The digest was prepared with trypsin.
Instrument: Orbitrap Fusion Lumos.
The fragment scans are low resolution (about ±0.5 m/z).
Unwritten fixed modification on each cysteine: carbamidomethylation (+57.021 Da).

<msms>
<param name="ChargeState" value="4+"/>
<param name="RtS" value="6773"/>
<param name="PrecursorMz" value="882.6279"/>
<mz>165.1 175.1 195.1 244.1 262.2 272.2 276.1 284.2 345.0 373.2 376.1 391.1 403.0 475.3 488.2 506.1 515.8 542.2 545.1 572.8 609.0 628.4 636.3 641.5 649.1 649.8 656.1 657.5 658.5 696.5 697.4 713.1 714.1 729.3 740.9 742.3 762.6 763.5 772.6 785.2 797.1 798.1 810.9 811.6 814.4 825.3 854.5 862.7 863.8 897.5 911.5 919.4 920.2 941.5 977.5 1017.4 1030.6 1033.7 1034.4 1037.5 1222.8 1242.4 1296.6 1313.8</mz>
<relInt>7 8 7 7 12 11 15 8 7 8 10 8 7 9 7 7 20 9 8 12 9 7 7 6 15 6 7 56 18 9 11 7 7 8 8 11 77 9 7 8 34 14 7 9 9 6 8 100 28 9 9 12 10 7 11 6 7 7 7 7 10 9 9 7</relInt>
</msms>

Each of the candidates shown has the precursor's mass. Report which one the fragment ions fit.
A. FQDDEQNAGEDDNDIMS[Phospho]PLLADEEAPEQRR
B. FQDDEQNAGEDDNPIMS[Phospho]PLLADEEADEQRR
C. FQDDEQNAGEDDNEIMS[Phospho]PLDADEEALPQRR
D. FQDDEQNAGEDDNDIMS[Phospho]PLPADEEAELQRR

Best fit: D
Match counts for b and y ions: 10 for A, 8 for B, 6 for C and 15 for D.

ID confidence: 0.99
Labelled peaks: 175.1 = y1; 276.1 = b2; 572.8 = y4; 609.0 = y10^2; 657.5 = y11^2; 762.6 = y13^2; 772.6 = y6; 797.1 = y14-98^2; 862.7 = y15-98^2; 911.5 = y15^2; 919.4 = y16-98^2 or b16^2; 1030.6 = y8; 1033.7 = y18-98^2; 1313.8 = y11